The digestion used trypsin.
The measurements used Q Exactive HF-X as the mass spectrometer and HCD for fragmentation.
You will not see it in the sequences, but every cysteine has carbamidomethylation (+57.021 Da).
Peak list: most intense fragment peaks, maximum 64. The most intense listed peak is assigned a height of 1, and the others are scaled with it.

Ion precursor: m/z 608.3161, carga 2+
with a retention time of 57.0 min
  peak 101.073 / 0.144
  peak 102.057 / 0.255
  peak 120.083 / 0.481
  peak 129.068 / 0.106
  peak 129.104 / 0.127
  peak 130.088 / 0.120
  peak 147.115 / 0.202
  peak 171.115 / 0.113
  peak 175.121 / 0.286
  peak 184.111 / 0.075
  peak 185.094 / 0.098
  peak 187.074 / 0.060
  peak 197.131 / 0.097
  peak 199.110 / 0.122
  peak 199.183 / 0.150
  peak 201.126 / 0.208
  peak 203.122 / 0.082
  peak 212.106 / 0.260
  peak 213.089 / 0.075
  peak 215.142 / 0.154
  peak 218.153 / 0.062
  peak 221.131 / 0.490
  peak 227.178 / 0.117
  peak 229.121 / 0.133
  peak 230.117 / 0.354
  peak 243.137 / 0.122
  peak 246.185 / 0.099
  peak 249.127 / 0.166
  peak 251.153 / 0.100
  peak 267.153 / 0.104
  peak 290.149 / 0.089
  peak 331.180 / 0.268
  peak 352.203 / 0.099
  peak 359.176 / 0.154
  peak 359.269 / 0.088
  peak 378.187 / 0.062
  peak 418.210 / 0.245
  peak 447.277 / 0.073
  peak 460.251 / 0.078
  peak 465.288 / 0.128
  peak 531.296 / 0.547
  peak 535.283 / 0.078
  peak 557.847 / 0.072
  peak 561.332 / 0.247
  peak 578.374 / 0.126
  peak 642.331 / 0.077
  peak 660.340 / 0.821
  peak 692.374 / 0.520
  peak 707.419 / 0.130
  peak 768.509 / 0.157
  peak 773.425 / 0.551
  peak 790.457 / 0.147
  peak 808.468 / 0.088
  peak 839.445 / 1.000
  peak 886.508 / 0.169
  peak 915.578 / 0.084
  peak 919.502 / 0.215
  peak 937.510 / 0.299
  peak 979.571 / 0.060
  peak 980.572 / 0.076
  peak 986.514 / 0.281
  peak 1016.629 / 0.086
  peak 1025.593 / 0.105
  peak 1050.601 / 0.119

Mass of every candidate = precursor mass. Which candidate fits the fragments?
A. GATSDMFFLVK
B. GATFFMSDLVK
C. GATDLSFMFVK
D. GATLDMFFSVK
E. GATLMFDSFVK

B - GATFFMSDLVK. How many b and y ions match? 6 for A, 9 for B, 5 for C, 5 for D and 5 for E.

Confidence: near certain
Marked peaks: 101.073: a2, 120.083: imm. F, 129.068: b2, 129.104: y1-18, 130.088: y1-17, 147.115: y1, 212.106: b3-18, 230.117: b3, 246.185: y2, 359.176: b4-18, 359.269: y3, 535.283: y9-18^2, 561.332: y5, 692.374: y6, 839.445: y7, 986.514: y8
Apparently also in the isolation window: IHTIIETELLEIQDR [z=3] - 175.121: y1, 251.153: b2, 290.149: y2, 352.203: b3, 418.210: y3, 465.288: b4, 531.296: y4, 578.374: b5, 660.340: y5, 707.419: b6, 773.425: y6, 808.468: b7, 886.508: y7, 937.510: b8, 1050.601: b9